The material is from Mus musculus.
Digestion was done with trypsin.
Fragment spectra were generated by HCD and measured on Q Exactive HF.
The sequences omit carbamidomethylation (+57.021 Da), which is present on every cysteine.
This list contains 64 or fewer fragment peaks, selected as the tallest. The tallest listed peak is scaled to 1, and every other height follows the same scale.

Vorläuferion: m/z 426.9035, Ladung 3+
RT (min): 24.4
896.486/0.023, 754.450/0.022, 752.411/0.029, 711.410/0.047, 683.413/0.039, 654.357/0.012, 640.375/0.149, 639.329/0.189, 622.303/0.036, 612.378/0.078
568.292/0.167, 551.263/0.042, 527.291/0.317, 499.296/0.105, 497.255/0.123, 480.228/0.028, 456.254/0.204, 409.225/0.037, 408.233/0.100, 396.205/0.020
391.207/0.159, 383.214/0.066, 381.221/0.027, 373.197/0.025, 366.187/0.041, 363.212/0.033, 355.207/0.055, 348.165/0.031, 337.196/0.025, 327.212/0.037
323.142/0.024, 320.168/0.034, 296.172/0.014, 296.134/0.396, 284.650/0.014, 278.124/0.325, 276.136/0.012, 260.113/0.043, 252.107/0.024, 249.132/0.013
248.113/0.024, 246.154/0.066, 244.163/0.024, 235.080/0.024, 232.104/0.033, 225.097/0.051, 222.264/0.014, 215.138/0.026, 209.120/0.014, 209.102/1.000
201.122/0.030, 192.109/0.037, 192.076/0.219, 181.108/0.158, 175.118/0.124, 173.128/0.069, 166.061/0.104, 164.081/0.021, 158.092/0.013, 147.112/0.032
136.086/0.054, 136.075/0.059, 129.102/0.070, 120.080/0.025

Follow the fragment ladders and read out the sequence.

With m/z 426.9035 and charge 3+, the precursor has a neutral mass of 1277.689 Da.

y series (read from the C-terminus; start 19.018, water plus a proton):
y1 175.118: +156.100 = R
y2 246.154: +71.036 = A
y3 383.214: +137.060 = H
y4 497.255: +114.041 = N
y5 568.292: +71.037 = A
y6 639.329: +71.037 = A
y7 752.411: +113.082 = L/I
Mass difference, last y ion to MH+: 526.28 = a gap of unknown composition

b-ion ladder, read starting at the N-terminus, from a single proton (1.007):
b? 327.212: +326.205 = a gap of unknown composition
b? 456.254: +129.042 = E
b? 527.291: +71.037 = A
b? 640.375: +113.084 = L/I
b? 711.410: +71.035 = A
b? 896.486: +185.076 = a gap (could be A + N, or G + Q, in either order)
From the end of the b ladder to the whole peptide (MH+, less water): 364.20 = a gap of unknown composition

From these steps alone: <326.205>EALAANHAR. L stands for leucine or isoleucine, which have the same mass.

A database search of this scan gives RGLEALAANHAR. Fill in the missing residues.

RGL accounts for the 326.205 gap (calc. 326.207).
The peptide's calculated mass is 1277.695 Da.

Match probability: 99%
Peak annotations:
- y1, 175.118
- y2, 246.154
- y3, 383.214
- y3(2+), 192.109
- y4, 497.255
- y4(2+), 249.132
- y5, 568.292
- y5(2+), 284.650
- y6, 639.329
- y6(2+), 320.168
- y7, 752.411
- b3, 327.212
- b4, 456.254
- b5, 527.291
- b6, 640.375
- b7, 711.410
- b9, 896.486
- y1-NH3, 158.092
- y3-NH3, 366.187
- y4-NH3, 480.228
- y5-NH3, 551.263
- y5-NH3(2+), 276.136
- y6-NH3, 622.303
- a5, 499.296
- a6, 612.378
- a7, 683.413
- internal ANH, 323.142